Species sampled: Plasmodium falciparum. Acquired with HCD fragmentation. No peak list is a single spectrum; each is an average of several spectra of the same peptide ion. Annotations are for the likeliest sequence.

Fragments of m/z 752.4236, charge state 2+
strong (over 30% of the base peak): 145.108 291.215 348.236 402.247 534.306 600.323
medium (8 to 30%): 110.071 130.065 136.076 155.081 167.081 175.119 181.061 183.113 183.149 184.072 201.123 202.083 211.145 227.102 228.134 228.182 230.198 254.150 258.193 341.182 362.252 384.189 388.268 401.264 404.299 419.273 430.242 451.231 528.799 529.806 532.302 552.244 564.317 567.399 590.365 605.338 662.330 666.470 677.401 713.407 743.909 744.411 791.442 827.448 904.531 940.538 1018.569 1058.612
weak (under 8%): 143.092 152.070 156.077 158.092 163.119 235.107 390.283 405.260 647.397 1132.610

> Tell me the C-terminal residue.
Arginine [R].

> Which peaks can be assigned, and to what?
175.119: y1
451.231: y3
564.317: y4
677.401: y5
791.442: y6
904.531: y7
1018.569: y8
1132.610: y9
600.323: b4
713.407: b5
827.448: b6
940.538: b7
158.092: y1-NH3
743.909: precursor-NH3^2
145.108: cleaved tag
744.411: precursor-NH3^2 isotope

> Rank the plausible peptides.
[iTRAQ4plex]-VQNNLNLIFER (0.99)

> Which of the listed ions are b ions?
b4, b5, b6 and b7.